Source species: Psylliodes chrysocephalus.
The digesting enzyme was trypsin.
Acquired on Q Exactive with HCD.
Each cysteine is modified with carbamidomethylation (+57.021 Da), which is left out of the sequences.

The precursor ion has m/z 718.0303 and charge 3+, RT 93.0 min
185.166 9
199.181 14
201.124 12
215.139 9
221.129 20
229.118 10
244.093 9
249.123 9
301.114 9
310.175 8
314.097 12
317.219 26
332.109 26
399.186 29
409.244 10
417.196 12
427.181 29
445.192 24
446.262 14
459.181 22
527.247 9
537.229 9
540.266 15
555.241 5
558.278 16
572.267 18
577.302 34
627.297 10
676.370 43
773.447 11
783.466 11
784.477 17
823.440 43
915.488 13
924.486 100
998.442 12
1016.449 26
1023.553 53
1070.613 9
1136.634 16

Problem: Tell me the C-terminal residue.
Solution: That is lysine (K).

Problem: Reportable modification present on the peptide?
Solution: No, none.

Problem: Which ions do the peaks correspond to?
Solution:
317.219,y3 +GIK
446.262,y4 +E
577.302,y5 +M
676.370,y6 +V
823.440,y7 +F
924.486,y8 +T
1023.553,y9 +V
1136.634,y10 +L
332.109,b3 +ESD
445.192,b4 +I
558.278,b5 +L
1016.449,b10
314.097,b3-H2O
427.181,b4-H2O
540.266,b5-H2O
627.297,b6-H2O
998.442,b10-H2O
417.196,a4
201.124,internal LS
221.129,internal TF-CO
229.118,internal DI
244.093,internal NE
249.123,internal TF
301.114,internal GNE

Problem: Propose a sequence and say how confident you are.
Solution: ESDILSAGNELVTFVMEGIK
Match confidence: near certain

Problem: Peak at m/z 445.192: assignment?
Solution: m/z 445.192 corresponds to b4, i.e. the first 4 residues (ESDI), charge 1+.

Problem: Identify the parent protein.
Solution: omega-amidase (PSYICH_LOCUS385, A0A9P0CJT4), residues 130 to 149.

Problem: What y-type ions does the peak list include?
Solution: y3, y4, y5, y6, y7, y8, y9 and y10.